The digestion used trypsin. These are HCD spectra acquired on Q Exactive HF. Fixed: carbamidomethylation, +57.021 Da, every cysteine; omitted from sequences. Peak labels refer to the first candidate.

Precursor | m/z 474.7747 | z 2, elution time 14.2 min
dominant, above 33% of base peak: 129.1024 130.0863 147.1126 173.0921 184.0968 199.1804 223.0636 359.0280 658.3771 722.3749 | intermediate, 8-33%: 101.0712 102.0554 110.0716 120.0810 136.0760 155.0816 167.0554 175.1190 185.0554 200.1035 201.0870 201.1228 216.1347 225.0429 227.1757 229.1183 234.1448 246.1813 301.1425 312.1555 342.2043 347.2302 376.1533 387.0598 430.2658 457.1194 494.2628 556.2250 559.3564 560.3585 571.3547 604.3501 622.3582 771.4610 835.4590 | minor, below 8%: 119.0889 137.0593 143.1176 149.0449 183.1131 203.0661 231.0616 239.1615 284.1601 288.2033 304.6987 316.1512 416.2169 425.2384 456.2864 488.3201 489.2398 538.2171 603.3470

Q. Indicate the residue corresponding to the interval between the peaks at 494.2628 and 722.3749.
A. Subtraction gives 228.1121, which matches the residue mass of lysine (K) with succinylation (228.1110).

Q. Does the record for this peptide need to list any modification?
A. Yes, modified as follows: succinylation on K3 and oxidation on M4.

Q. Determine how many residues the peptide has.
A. 7 residues.

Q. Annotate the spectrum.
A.
147.1126  y1
234.1448  y2
347.2302  y3
494.2628  y4
722.3749  y5
835.4590  y6
227.1757  b2
129.1024  y1-H2O
130.0863  y1-NH3
216.1347  y2-H2O
430.2658  y4-CH4SO
658.3771  y5-CH4SO
771.4610  y6-CH4SO
199.1804  a2
489.2398  internal-LK[Succinyl]M[Oxidation]

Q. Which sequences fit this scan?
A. {"LLK[Succinyl]M[Oxidation]LSK": "90%"}

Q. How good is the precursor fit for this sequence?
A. That is an error of -1.4 ppm, since the calculated m/z is 474.7754.